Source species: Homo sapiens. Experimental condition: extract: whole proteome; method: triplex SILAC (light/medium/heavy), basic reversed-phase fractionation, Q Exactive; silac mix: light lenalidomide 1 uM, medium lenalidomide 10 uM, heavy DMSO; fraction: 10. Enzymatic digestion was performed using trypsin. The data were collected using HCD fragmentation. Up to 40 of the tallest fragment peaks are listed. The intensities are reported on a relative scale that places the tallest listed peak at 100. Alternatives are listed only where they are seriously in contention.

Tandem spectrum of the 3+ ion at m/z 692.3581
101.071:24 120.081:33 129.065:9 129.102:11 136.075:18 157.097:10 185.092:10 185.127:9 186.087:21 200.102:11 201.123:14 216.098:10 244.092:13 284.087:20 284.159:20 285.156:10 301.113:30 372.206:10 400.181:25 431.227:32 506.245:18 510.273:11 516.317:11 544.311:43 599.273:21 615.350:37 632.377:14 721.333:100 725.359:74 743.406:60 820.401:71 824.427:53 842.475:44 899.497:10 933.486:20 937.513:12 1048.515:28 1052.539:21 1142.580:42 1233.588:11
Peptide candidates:
1. SPVFIAQVGQDLVSQTEEK - 0.95
Elemental formula: C91H147N23O32
Error: -2.8 ppm
Protein: G protein-coupled receptor kinase 5 (GRK5, P34947)
Location: 114-132
Protein's organism: Homo sapiens
Measured neutral mass: 2074.052 Da
Order not shown by the fragments: S1-P2, S14-Q15, T16-K19
Marked peaks:
101.071  immonium Q
120.081  immonium F
129.102  y1-H2O
157.097  a2
185.092  b2
185.127  internal IA
186.087  internal GQ
200.102  internal AQ
216.098  internal SQ
244.092  internal QD
284.159  b3
285.156  internal QVG
301.113  internal GQD
400.181  internal VGQD
431.227  b4
506.245  y4
516.317  a5
544.311  b5
615.350  b6
721.333  y6
743.406  b7
820.401  y7
842.475  b8
899.497  b9
933.486  y8
1048.515  y9
1142.580  b11
1233.588  y11